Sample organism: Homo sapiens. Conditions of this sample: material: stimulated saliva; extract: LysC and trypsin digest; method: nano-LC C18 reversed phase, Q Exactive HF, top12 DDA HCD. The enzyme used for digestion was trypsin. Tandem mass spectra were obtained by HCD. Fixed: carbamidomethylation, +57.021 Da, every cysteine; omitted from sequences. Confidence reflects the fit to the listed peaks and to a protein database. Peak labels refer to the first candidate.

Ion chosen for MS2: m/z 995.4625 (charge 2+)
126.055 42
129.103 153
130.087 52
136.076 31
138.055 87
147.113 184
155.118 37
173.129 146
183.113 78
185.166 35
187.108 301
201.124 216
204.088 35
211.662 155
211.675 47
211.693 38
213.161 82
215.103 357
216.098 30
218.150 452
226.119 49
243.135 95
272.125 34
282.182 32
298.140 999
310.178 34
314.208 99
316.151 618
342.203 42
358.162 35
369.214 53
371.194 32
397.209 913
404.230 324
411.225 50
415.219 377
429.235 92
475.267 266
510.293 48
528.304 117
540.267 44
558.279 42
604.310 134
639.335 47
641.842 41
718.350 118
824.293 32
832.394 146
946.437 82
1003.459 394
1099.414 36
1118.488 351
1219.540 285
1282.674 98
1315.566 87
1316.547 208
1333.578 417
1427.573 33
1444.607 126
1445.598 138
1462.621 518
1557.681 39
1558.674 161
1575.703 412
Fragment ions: 298.140 b3-H2O; 397.209 b4-H2O; 316.151 b3; 1462.621 y13; 218.150 y2; 1333.578 y12; 1575.703 y14; 1003.459 y9; 415.219 b4; 215.103 b2; 1118.488 y10; 404.230 y3; 187.108 a2; 1219.540 y11; 475.267 y4; 201.124 y2-NH3; 1316.547 y12-NH3; 147.113 y1; 1558.674 y14-NH3; 129.103 y1-H2O; 832.394 y7; 1445.598 y13-NH3; 604.310 y5; 1444.607 y13-H2O; 718.350 y6; 528.304 b5; 314.208 internal-TVL; 243.135 internal-LQ[+0.9840]; 1315.566 y12-H2O; 213.161 internal-VL; 946.437 y8; 130.087 y1-NH3; 510.293 b5-H2O; 639.335 b6-H2O; 342.203 internal-VLQ[+0.9840]; 1557.681 y14-H2O; 185.166 internal-VL-CO; 216.098 internal-NT
Suggested sequence: DVTVLQ[+0.9840]NTDGNNNEAWAK (99%)
Precursor error: +1.4 ppm
Share of listed intensity explained: 87%
Backbone bonds with an ion: 16 of 17
Observed mass: 1988.910 Da
Order not fixed by the main ion series: D1-V2